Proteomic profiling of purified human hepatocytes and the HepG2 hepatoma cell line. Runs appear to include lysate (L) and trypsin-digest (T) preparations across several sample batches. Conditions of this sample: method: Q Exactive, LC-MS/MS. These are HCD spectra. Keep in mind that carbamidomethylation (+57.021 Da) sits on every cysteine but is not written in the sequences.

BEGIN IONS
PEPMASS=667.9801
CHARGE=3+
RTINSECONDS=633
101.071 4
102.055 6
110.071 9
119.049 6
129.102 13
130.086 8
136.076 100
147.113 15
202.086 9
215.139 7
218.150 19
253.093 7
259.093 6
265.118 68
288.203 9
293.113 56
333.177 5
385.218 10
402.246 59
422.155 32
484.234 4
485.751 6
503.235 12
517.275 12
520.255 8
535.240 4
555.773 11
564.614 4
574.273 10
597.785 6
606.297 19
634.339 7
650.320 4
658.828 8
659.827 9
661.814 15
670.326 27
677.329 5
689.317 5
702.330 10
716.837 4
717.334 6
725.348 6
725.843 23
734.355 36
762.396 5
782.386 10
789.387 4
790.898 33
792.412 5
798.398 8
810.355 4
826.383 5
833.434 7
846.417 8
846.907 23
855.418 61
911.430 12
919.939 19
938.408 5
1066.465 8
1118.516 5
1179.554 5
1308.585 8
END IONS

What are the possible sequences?
* YEELQQTAGRHGDDLRN | probable, 90%

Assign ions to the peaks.
imm Q 101.071; imm E 102.055; imm H 110.071; imm Y 136.076; EE internal 259.093; a2 265.118; b2 293.113; y3-17 385.218; y3 402.246; b3 422.155; y4 517.275; y9^2 520.255; b4 535.240; y10^2 555.773; y11-17^2 597.785; y11^2 606.297; y12-17^2 661.814; y12^2 670.326; y6 689.317; y13-18^2 725.348; y13-17^2 725.843; y13^2 734.355; y14-17^2 782.386; y14^2 790.898; y7 826.383; y15-18^2 846.417; y15-17^2 846.907; y15^2 855.418; y16-17^2 911.430; y16^2 919.939

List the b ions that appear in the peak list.
b2, b3 and b4.

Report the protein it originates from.
Keratin, type II cytoskeletal 5 (KRT5, P13647), residues 365 to 381.

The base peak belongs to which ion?
m/z 136.076 represents imm Y, namely the immonium ion of tyrosine.